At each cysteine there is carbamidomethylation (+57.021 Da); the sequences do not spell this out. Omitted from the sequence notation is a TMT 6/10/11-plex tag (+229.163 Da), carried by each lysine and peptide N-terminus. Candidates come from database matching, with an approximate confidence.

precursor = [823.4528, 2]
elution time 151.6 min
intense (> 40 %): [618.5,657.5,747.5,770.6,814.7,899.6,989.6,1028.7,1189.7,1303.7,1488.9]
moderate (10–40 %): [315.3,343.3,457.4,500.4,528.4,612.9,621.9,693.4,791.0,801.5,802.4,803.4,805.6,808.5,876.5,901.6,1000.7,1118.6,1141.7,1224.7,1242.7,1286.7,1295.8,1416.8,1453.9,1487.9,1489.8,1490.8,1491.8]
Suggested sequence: LNAEIEELTASAR
Est. probability: 99%
Bonds covered: 9 of 12
Source protein: PRELI domain containing protein 3B (PRELID3B, Q9Y3B1)
Peak identities:
- a1, 315.3
- b1, 343.3
- b2, 457.4
- a3, 500.4
- b3, 528.4
- y6, 618.5
- b4, 657.5
- y7, 747.5
- b5, 770.6
- p-H2O^2+, 814.7
- y8, 876.5
- b6, 899.6
- y9, 989.6
- b7, 1028.7
- y10, 1118.6
- b8, 1141.7
- y11, 1189.7
- b9-H2O, 1224.7
- b9, 1242.7
- y12-NH3, 1286.7
- b10-H2O, 1295.8
- y12, 1303.7
- b12-H2O, 1453.9

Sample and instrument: Origin (species): Homo sapiens. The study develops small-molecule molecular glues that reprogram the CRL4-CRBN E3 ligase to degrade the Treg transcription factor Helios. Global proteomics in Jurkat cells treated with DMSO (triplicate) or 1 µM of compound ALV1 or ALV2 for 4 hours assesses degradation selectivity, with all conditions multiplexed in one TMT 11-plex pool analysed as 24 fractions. Recorded for this sample: run type: fraction series; strain: Jurkat; material: cells; health: T-cell acute lymphoblastic leukemia cell line; time: 4 hours; tmt channels: vehicle (DMSO) x3, ALV1 1 µM, ALV2 1 µM; fraction: 21. Proteins were subjected to digestion with trypsin. The peptide ions were fragmented by CID; the mass spectrometer was Orbitrap Fusion Lumos. Fragment masses are of low resolution, good to about 0.5 m/z.